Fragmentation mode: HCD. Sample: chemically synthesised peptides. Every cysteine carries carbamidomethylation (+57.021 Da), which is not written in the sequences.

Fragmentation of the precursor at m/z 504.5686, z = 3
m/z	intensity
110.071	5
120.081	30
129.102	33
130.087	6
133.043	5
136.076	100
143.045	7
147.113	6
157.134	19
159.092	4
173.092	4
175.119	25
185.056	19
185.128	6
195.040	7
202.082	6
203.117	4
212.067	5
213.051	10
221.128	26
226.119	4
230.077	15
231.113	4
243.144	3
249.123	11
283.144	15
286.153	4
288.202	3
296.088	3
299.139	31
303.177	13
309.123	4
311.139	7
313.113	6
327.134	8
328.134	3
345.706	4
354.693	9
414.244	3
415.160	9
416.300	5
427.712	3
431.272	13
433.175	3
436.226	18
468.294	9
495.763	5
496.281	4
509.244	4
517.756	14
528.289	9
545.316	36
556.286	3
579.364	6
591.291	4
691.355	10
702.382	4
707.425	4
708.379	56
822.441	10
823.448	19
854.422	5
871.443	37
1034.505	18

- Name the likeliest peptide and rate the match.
  DNTFYYYNKQR
Conf.: very high, 99%

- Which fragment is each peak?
  120.081 = imm. F, 136.076 = imm. Y, 175.119 = y1, 202.082 = a2, 212.067 = b2-H2O, 213.051 = b2-NH3, 221.128 = internal TF-CO, 230.077 = b2, 231.113 = internal TF-H2O, 243.144 = internal NK, 249.123 = internal TF, 283.144 = internal FY-CO, 286.153 = y2-NH3, 299.139 = internal YY-CO, 303.177 = y2, 311.139 = internal FY, 313.113 = b3-H2O, 327.134 = internal YY, 354.693 = y5(2+), 414.244 = y3-NH3, 427.712 = y6-NH3(2+), 431.272 = y3, 436.226 = y6(2+), 509.244 = y7-NH3(2+), 517.756 = y7(2+), 528.289 = y4-NH3, 545.316 = y4, 591.291 = y8(2+), 691.355 = y5-NH3, 708.379 = y5, 854.422 = y6-NH3, 871.443 = y6, 1034.505 = y7